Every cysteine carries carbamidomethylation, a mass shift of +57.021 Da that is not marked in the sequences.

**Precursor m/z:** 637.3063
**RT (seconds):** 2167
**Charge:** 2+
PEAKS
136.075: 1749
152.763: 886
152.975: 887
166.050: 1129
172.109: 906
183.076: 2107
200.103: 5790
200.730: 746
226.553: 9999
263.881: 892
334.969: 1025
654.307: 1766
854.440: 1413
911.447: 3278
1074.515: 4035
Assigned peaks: 654.307 -> y5 | 854.440 -> y7 | 911.447 -> y8 | 1074.515 -> y9 | 200.103 -> b2 | 183.076 -> b2-NH3 | 172.109 -> a2 | 136.075 -> Y immonium
Putative peptide: AQYGSLTNYEK
Confidence in the match: highly likely
PTMs: none | Calculated mass: 1272.5986 Da | Observed mass: 1272.598 Da | Residues whose order the peaks leave open: A1-Q2, S5-L6, T7-K11

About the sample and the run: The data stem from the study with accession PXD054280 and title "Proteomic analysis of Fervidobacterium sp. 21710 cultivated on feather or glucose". Experimental condition: organism: Fervidobacterium sp; strain: DSM 21710; genome: CP126500. Proteolytic enzyme: trypsin. Instrument: Orbitrap Exploris 480.